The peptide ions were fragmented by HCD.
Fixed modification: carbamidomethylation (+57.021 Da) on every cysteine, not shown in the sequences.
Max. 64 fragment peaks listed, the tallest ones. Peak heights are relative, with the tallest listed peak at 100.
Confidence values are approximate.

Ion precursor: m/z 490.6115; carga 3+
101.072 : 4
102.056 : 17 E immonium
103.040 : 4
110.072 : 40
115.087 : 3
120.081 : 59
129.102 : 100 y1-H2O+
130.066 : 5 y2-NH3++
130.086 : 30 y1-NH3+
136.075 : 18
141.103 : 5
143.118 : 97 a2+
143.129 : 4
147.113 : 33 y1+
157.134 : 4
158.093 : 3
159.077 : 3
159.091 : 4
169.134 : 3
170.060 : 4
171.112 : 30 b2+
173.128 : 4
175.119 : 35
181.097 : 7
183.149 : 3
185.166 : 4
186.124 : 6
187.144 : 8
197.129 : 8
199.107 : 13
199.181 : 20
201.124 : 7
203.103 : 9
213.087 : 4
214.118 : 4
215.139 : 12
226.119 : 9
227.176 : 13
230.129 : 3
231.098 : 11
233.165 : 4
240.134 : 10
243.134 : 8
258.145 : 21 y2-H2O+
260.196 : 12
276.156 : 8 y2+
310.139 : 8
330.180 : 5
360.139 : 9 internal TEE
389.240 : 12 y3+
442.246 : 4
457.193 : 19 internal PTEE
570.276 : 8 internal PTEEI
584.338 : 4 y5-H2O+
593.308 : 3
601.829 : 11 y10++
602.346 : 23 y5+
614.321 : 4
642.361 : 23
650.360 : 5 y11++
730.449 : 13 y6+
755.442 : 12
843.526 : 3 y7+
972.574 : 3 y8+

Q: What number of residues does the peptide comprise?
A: A total of 13 residues.

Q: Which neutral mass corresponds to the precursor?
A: Taking the proton mass 1.00728 off the m/z and then multiplying by 3 gives 1468.813 Da.

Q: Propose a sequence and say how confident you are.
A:
1. GLPTEEIKNVLEK 0.99

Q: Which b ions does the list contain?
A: b2.

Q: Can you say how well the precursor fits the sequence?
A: The calculated m/z is 490.6118, so the error is -0.7 ppm.

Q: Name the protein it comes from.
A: Utrophin (UTRN, P46939), residues 763 to 775.